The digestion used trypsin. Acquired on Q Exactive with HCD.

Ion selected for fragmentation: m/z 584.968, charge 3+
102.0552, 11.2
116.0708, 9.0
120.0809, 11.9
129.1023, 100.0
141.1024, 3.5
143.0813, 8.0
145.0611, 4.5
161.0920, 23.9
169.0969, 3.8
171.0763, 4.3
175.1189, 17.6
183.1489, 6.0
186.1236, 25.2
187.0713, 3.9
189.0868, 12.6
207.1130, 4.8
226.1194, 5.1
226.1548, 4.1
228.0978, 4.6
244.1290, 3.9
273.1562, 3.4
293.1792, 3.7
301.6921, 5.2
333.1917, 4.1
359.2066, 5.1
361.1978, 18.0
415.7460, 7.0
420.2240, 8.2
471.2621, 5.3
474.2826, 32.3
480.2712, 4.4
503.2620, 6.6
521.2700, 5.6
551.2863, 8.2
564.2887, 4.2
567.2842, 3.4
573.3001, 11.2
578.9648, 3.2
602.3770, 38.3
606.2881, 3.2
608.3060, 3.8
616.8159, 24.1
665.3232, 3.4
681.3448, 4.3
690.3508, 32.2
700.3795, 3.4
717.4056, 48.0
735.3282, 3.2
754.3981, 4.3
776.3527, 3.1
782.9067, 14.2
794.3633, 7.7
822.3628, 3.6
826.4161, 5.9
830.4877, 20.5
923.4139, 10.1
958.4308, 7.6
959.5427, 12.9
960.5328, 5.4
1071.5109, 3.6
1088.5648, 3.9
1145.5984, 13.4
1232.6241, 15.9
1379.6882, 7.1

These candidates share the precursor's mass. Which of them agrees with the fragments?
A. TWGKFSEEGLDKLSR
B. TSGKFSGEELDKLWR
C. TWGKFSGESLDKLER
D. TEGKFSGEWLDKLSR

Option B: TSGKFSGEELDKLWR. Matched b and y ions per candidate: 3 for A, 27 for B, 3 for C and 2 for D.

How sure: 99%
Fragment ions:
175.1189 → y_1
361.1978 → y_2
474.2826 → y_3
602.3770 → y_4
301.6921 → y_4^2
717.4056 → y_5
359.2066 → y_5^2
830.4877 → y_6
415.7460 → y_6^2
959.5427 → y_7
480.2712 → y_7^2
1088.5648 → y_8
1145.5984 → y_9
573.3001 → y_9^2
1232.6241 → y_10
616.8159 → y_10^2
1379.6882 → y_11
690.3508 → y_11^2
754.3981 → y_12^2
782.9067 → y_13^2
826.4161 → y_14^2
551.2863 → y_14^3
189.0868 → b_2
521.2700 → b_5
608.3060 → b_6
665.3232 → b_7
794.3633 → b_8
923.4139 → b_9
293.1792 → y_4-NH3^2
700.3795 → y_5-NH3
471.2621 → y_7-H2O^2
564.2887 → y_9-H2O^2
681.3448 → y_11-H2O^2
171.0763 → b_2-H2O
228.0978 → b_3-H2O
503.2620 → b_5-H2O
776.3527 → b_8-H2O
161.0920 → a_2
578.9648 → p-H2O^3
145.0611 → int SG
186.1236 → int GK
187.0713 → int GE
244.1290 → int DK
273.1562 → int SGK
333.1917 → int GKF
420.2240 → int SGKF
102.0552 → immonium E
120.0809 → immonium F